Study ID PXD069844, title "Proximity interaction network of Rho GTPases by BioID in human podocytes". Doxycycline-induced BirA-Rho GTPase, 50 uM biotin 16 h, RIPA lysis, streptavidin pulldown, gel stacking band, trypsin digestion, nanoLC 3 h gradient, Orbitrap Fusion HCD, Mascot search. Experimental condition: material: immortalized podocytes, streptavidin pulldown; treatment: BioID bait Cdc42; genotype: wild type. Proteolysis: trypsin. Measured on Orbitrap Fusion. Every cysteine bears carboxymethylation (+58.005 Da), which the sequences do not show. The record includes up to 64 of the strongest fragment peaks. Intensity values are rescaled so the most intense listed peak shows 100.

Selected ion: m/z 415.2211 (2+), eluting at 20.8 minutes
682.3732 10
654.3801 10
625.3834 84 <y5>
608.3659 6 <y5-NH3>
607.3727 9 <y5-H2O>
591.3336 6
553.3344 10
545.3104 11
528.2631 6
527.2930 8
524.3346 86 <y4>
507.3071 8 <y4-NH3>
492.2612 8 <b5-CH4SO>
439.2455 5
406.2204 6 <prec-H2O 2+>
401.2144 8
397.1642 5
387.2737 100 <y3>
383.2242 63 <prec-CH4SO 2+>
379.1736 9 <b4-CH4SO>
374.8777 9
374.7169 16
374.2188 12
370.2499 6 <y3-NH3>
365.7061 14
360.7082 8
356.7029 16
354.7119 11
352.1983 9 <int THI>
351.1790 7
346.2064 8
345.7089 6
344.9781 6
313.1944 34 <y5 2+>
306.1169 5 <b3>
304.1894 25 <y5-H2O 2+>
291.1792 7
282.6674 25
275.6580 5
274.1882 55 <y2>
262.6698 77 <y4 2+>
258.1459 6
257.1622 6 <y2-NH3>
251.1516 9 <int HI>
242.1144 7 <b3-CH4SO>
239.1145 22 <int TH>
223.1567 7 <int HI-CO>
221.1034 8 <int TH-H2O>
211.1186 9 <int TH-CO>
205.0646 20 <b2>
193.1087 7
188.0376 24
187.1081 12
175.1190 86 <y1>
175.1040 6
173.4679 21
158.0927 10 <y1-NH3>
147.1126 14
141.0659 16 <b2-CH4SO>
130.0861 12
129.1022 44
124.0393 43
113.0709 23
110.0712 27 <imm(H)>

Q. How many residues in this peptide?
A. The peptide has 7 residues.

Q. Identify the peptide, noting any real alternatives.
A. GM(ox)THIVR
Probability correct: 99%

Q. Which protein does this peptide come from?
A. Large ribosomal subunit protein uL3 (RPL3, P39023), residues 52 to 58.